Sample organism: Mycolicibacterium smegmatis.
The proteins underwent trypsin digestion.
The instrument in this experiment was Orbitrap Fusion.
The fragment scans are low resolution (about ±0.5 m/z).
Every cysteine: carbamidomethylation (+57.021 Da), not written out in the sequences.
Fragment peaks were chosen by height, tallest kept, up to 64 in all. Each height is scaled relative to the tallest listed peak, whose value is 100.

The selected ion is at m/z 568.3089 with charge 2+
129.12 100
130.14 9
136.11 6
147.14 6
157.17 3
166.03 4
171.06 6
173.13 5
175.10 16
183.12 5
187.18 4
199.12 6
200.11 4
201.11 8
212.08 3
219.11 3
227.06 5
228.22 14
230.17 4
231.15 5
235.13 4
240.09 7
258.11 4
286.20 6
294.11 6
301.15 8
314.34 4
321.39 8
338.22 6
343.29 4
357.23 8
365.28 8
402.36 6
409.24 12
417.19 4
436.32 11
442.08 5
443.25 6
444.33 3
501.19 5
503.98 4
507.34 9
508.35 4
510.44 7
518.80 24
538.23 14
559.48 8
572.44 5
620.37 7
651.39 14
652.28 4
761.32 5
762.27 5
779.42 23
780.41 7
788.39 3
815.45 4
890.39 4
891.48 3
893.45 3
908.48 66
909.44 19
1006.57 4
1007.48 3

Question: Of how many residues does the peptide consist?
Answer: 9 amino acid residues.

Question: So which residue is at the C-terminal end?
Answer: Residue: arginine (R).

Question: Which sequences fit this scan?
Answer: VKEQIEAYR
How sure: very high, 99%
Other candidates: -

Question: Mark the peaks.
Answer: immonium Y (136.11) | y1-18 (157.17) | y1 (175.10) | b2 (228.22) | y2 (338.22) | b3 (357.23) | y3 (409.24) | y8^2+ (518.80) | y4 (538.23) | y5 (651.39) | y5 isotope (652.28) | y6-18 (761.32) | y6 (779.42) | y7-18 (890.39) | y7 (908.48) | y7 isotope (909.44)